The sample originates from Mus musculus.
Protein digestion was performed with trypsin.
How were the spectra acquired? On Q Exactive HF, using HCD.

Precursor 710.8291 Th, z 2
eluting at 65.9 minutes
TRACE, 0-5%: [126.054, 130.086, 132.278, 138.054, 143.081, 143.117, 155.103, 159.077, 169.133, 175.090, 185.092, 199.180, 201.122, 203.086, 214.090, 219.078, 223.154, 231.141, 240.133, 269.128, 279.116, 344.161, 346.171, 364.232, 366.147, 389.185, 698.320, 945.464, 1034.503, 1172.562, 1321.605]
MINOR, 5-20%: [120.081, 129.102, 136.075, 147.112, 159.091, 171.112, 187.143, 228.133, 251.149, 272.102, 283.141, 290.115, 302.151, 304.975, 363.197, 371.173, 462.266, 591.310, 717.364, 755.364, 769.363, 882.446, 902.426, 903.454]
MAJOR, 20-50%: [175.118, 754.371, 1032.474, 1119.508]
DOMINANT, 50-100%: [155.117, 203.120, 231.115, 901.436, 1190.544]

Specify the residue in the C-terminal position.
That is arginine (R).

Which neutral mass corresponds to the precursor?
With 1.00728 as the proton mass, (m/z − 1.00728) × 2 = 1419.644 Da.

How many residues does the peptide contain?
The peptide has 12 residues.

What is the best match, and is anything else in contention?
VMASMFYEVSTR (firm, 99%)

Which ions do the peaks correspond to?
immonium F (120.081) | immonium Y (136.075) | internal AS (159.077) | y1 (175.118) | a2 (203.120) | internal SM (219.078) | b2 (231.115) | internal MF (279.116) | internal MAS (290.115) | b3 (302.151) | y3-NH3 (346.171) | y3 (363.197) | internal SMF (366.147) | b4-H2O (371.173) | b4 (389.185) | y4 (462.266) | y5 (591.310) | y6 (754.371) | y7 (901.436) | y8 (1032.474) | y9 (1119.508) | y10 (1190.544) | y11 (1321.605)

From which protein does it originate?
Multifunctional protein CAD (Cad, B2RQC6), residues 1964 to 1975.

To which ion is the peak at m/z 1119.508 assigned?
The peak at m/z 1119.508 is assigned to y9, which represents the last 9 residues (SMFYEVSTR), charge 1+.

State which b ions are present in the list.
b2, b3 and b4.

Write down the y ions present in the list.
y1, y3, y4, y5, y6, y7, y8, y9, y10 and y11.